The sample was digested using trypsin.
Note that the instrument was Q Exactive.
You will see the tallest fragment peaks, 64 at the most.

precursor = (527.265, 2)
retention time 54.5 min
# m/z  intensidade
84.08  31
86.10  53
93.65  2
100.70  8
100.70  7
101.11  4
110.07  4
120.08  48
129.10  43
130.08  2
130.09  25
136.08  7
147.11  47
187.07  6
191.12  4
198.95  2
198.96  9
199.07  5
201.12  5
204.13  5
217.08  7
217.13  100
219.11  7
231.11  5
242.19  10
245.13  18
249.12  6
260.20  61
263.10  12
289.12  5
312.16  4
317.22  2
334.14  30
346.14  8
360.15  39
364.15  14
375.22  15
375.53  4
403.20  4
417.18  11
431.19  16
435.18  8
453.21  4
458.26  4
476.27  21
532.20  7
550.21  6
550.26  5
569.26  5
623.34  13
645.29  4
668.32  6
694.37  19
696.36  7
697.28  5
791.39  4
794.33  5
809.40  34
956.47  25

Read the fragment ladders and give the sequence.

The precursor appears at m/z 527.265 with charge 2+; its neutral mass is 1052.515 Da.

y-ion ladder, read starting at the C-terminus, from H2O plus a proton (19.018):
y1 147.11: +128.09 = K
y2 260.20: +113.09 = L/I
y3 375.22: +115.02 = D
y4 476.27: +101.05 = T
y5 623.34: +147.07 = F
y6 694.37: +71.03 = A
y7 809.40: +115.03 = D
y8 956.47: +147.07 = F
The last y ion falls 97.05 short of MH+, which corresponds to P

b series read N-terminus first; origin at a proton (1.007):
b2 245.13: +244.12 = tentatively F + P, or L/I + M, order unknown
b3 360.15: +115.02 = D
b4 431.19: +71.04 = A
b(n) 794.33: +363.14 = an unread stretch
What remains between the final b ion and the whole peptide (MH+, less water)? 241.18 = tentatively K + L/I, order unknown

The matched peptide is PFDAFTDLK, calculated mass 1052.518 Da. These steps cannot tell L from I.

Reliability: 99%
Assigned peaks:
217.13 → a2
260.20 → y2
86.10 → immonium L/I
120.08 → immonium F
147.11 → y1
129.10 → y1-18
360.15 → b3
809.40 → y7
84.08 → immonium K-17
334.14 → internal FDA
956.47 → y8
130.09 → y1-17
476.27 → y4
694.37 → y6
245.13 → b2
431.19 → b4
375.22 → y3
364.15 → internal FTD
623.34 → y5
263.10 → internal FD
242.19 → y2-18
435.18 → internal DAFT
346.14 → internal FTD-18
217.08 → internal TD
219.11 → internal AF
187.07 → internal DA
249.12 → internal FT
199.07 → internal TD-18
231.11 → internal FT-18
794.33 → b7
791.39 → y7-18
191.12 → internal AF-28
403.20 → a4
101.11 → immonium K
458.26 → y4-18